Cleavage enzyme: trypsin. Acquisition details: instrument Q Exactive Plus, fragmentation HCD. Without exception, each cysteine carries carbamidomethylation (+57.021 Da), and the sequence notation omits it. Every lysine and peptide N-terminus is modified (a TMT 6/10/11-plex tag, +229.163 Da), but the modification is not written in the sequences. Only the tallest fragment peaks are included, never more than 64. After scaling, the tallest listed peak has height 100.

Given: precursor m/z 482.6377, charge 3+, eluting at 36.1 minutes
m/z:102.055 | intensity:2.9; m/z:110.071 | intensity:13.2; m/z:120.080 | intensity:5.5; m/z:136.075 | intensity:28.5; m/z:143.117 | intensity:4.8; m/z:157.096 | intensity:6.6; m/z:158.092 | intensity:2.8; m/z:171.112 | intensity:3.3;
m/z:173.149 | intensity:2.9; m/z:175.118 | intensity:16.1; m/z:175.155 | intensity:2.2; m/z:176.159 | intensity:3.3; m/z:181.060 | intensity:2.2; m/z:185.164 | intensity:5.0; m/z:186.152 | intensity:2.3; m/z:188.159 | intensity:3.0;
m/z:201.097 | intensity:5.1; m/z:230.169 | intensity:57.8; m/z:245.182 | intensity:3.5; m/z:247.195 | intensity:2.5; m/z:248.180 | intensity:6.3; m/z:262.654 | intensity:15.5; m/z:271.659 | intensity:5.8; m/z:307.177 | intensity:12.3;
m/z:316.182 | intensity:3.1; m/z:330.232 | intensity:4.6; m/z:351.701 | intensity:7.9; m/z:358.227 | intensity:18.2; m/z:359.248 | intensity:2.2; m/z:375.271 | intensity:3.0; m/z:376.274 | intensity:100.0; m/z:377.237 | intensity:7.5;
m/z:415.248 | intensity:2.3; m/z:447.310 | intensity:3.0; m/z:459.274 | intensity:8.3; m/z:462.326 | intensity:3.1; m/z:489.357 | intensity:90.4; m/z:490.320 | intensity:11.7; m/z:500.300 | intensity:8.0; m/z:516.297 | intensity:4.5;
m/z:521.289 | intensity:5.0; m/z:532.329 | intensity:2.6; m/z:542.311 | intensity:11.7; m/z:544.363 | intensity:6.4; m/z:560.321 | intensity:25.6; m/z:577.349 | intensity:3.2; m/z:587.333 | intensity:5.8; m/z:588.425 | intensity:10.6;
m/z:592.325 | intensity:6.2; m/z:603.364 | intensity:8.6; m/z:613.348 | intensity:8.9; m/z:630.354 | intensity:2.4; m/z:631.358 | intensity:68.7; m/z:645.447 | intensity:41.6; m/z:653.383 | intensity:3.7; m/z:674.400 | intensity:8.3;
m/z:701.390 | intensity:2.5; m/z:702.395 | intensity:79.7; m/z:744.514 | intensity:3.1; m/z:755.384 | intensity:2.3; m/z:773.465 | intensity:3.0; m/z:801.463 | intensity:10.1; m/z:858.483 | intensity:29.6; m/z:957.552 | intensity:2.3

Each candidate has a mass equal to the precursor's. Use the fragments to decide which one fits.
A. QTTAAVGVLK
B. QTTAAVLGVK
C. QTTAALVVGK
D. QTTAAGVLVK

QTTAAVGVLK, option A.

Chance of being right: 0.99
Fragment annotation: y1 (376.274); y2 (489.357); y2++ (245.182); y3 (588.425); y4 (645.447); y5 (744.514); b1 (358.227); b2 (459.274); b3 (560.321); b4 (631.358); b5 (702.395); b6 (801.463); b7 (858.483); b8 (957.552); y1-NH3 (359.248); b3-H2O (542.311); b4-H2O (613.348); a1 (330.232); a3 (532.329); a4 (603.364); a5 (674.400); a6 (773.465); internal AV-CO (143.117); internal VG (157.096); internal AV (171.112); intact tag (230.169)